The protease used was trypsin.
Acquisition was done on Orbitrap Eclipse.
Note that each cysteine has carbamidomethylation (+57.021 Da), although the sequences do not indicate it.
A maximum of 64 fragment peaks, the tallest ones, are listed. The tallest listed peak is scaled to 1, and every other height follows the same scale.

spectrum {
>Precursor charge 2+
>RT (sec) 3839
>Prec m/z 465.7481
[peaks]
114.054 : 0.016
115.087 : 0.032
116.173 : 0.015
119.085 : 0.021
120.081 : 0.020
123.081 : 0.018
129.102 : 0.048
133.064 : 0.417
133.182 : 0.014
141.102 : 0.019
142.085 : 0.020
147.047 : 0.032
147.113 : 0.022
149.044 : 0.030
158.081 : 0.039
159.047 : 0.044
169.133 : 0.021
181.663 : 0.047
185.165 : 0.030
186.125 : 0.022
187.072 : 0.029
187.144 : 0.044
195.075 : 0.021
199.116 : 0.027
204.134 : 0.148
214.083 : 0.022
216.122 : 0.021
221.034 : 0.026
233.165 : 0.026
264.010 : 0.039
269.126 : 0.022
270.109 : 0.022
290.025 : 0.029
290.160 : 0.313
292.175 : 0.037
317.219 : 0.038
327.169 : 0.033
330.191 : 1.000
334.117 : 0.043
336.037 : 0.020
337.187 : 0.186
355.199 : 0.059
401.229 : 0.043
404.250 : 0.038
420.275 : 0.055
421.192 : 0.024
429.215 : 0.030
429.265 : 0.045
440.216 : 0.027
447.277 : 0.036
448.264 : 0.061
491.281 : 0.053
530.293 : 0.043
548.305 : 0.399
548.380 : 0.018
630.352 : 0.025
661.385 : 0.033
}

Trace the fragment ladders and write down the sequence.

The precursor sits at m/z 465.7481 with charge 2+, so the neutral mass is 929.482 Da.

The y ladder begins at 19.018 (water plus a proton) and is read from the C-terminus:
y1 147.113: +128.095 = K
y2 204.134: +57.021 = G
y3 317.219: +113.085 = L/I
y4 404.250: +87.031 = S
y5 491.281: +87.031 = S
y6 548.305: +57.024 = G
y7 661.385: +113.080 = L/I
Between the last y ion and the whole peptide (MH+): 269.10 = a gap, left open

Start at 1.007 (a proton) and follow the b series from the N-terminus:
b? 270.109: +269.102 = a gap, left open
b? 440.216: +170.107 = a gap that may be A + V, or G + L/I (this step gives no order)

The steps fix (269.102 Da)LGSSLGK, where a mass stands for residues that they leave open. L is written for L/I.

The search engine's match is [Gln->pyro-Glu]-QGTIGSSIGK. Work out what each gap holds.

The gap of 269.102 is [Gln->pyro-Glu]-QGT, calculated 269.101.
Total: 929.482 Da calculated, 929.482 Da from the precursor.

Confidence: 99%
Fragment assignments: 147.113 y1 +K, 204.134 y2 +G, 317.219 y3 +I, 404.250 y4 +S, 491.281 y5 +S, 548.305 y6 +G, 661.385 y7 +I, 270.109 b3 +[Gln->pyro-Glu]-QGT, 440.216 b5 +IG, 129.102 y1-H2O, 186.125 y2-H2O, 530.293 y6-H2O, 401.229 y9-H2O++